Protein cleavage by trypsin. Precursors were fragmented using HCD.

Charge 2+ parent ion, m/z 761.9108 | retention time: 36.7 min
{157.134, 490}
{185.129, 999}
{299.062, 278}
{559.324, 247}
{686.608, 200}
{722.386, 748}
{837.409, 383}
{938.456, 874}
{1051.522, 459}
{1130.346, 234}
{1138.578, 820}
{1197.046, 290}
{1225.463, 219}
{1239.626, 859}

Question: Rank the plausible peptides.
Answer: IAVTSLTDYGDVIR
How sure: 0.99
Other possibilities: none found

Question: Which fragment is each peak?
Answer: 157.134 = a2; 185.129 = b2; 559.324 = y5; 722.386 = y6; 837.409 = y7; 938.456 = y8; 1138.578 = y10; 1239.626 = y11